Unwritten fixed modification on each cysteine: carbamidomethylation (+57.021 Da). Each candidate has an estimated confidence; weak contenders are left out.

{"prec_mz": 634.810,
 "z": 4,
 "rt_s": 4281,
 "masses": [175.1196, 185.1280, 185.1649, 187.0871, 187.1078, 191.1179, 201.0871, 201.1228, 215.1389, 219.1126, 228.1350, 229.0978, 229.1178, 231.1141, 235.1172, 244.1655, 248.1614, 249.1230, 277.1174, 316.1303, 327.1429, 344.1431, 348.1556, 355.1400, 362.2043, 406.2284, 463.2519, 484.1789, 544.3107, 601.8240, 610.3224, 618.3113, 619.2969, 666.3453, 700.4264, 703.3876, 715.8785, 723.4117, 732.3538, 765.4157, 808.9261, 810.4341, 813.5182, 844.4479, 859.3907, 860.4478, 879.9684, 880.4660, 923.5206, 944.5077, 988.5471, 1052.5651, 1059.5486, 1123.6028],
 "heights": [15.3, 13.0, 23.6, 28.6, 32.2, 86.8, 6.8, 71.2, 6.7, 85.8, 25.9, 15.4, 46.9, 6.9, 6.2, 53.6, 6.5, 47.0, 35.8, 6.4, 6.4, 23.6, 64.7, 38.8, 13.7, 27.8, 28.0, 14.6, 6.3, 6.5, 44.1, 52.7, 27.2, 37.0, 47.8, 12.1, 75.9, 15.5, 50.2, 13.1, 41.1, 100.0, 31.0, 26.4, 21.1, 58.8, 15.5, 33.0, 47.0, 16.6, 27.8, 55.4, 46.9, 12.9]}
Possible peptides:
#1 EGWEFEAASVVEDVKKNPDSATK [99%]
Modifications: none; Monoisotopic mass: 2535.2129 Da; Backbone bonds with an ion: 14 of 22; Order taken from the database: E1-E6, P18-D19, S20-A21, T22-K23
Marked peaks:
715.8785: y13++
348.1556: int(FEA)
860.4478: y8
618.3113: y6
732.3538: y7
808.9261: y15++
355.1400: b3-H2O
666.3453: y12++
988.5471: y9
406.2284: y4
844.4479: y16++
344.1431: int(VED)
879.9684: y17++
484.1789: b4-H2O
765.4157: y14++
601.8240: y11++
248.1614: y2
544.3107: y10++

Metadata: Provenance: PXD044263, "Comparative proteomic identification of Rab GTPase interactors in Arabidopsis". Sample origin: Arabidopsis thaliana. Conditions of this sample: strain: Col-0; material: roots; treatment: naphthyl acetic acid; dose: 5 µM; time: 3 days after treatment (17 days growth); medium: 0.3x Murashige and Skoog, 1% sucrose, liquid; extract: anti-GFP co-immunoprecipitation of crosslinked microsomes. Proteolysis was carried out with trypsin. Mass spectrometer used: Q Exactive.